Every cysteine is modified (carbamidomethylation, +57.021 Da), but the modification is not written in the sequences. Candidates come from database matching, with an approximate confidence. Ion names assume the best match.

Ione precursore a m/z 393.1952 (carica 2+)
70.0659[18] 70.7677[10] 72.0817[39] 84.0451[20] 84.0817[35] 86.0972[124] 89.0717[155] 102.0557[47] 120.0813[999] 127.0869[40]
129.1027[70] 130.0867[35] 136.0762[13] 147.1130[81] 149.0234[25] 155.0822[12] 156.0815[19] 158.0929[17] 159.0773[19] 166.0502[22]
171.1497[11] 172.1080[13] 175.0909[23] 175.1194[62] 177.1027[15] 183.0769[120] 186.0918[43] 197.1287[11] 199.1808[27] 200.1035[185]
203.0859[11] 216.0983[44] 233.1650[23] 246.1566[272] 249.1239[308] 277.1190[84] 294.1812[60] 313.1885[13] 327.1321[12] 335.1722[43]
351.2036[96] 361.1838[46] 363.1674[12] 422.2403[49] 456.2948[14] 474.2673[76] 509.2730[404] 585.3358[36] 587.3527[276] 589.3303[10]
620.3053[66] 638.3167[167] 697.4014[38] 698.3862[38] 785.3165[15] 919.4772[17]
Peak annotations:
120.0813 → immonium F
509.2730 → y5
249.1239 → a2
638.3167 → y6
351.2036 → y3
277.1190 → b2
147.1130 → y1
129.1027 → y1-H2O
620.3053 → y6-H2O
294.1812 → y2
422.2403 → y4
102.0557 → immonium E
216.0983 → internal-SAG
84.0817 → immonium K-NH3
130.0867 → y1-NH3
84.0451 → immonium E-H2O
159.0773 → internal-SA
363.1674 → internal-SAGF
Matches:
- FESAGFK (confidence 0.99)
Modifications: none
Bonds covered: 6 of 6
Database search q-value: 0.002
Protein's organism: Enterobacter cloacae
Neutral mass: 784.376 Da
Residues the ladder does not order: none

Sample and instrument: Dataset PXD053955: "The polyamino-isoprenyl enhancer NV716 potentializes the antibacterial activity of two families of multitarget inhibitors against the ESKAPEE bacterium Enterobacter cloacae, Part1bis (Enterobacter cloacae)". Species sampled: Enterobacter cloacae. Proteolytic enzyme: trypsin. These spectra were measured on Q Exactive Plus. Multiply charged fragments may be listed at their singly charged m/z, since the data were charge-deconvoluted.